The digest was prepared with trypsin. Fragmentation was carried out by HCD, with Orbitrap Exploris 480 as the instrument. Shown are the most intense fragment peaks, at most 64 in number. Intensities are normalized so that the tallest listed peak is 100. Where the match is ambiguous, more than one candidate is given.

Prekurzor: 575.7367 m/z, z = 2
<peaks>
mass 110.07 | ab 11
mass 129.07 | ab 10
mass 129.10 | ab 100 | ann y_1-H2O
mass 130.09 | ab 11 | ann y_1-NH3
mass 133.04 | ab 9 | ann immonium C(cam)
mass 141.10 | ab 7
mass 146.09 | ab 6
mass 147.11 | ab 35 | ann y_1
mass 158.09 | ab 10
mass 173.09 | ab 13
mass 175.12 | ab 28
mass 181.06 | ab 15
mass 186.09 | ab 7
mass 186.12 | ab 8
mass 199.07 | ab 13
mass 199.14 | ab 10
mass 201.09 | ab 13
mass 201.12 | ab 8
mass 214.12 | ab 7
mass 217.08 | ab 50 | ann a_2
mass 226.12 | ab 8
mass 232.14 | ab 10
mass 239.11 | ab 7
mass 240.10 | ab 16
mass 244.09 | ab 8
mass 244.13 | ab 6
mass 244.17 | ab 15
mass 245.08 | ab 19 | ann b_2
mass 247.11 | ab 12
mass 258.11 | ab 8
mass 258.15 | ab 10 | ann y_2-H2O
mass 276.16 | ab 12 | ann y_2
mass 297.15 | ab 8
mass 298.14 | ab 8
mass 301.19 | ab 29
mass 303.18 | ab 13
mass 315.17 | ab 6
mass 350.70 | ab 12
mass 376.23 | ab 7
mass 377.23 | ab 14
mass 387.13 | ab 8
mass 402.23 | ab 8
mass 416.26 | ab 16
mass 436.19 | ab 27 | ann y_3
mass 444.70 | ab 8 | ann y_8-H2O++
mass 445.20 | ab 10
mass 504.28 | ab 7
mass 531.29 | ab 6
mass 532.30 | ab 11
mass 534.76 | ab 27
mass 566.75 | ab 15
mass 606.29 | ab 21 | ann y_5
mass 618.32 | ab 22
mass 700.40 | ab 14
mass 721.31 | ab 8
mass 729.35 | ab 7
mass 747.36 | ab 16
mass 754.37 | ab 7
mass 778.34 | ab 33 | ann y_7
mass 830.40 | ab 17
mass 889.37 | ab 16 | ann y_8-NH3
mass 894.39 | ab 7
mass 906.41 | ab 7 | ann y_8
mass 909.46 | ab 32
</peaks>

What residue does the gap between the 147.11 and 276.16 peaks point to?
The difference is 129.05, which corresponds to glutamate (E), residue mass 129.04.

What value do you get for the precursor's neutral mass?
Neutral mass: 1149.459 Da; formula: (m/z − 1.00728) × 2.

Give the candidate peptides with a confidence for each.
1. DEQGDGLC[Carbamidomethyl]EK (very strong)

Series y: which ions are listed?
y1, y2, y3, y5, y7 and y8.